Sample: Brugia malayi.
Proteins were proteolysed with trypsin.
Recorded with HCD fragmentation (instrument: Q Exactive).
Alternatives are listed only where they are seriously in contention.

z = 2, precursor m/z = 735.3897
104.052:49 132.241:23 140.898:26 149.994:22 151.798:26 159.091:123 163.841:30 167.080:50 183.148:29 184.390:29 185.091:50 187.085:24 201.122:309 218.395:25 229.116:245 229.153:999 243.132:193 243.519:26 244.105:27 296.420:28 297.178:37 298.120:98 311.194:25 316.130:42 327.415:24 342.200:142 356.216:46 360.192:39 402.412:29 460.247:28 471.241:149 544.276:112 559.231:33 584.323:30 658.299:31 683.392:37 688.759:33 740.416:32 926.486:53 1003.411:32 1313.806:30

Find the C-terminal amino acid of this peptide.
Leucine or isoleucine, symbol L/I.

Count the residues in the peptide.
The peptide has 13 residues.

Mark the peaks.
immonium M = 104.052; immonium W = 159.091; internal PS-18 = 167.080; internal PS = 185.091; a2 = 201.122; b2 = 229.116; y2 = 229.153; internal LE = 243.132; internal GW = 244.105; internal PSM-18 = 298.120; internal PSM = 316.130; b3 = 342.200; internal ILE = 356.216; y3 = 360.192; b4 = 471.241; y5 = 544.276; b5 = 584.323; b6 = 683.392; b7 = 740.416; b8 = 926.486

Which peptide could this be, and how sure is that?
DILEIVGWPSMPL
Chance of being right: 99%

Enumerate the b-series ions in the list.
b2, b3, b4, b5, b6, b7 and b8.

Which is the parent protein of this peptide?
thioredoxin-disulfide reductase (NADPH) (bma-trxr-1, A0A1I9G0T9), residues 178 to 190 (shared; other genes: 1).

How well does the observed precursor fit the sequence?
The calculated m/z comes out at 735.3891, for an error of +0.9 ppm.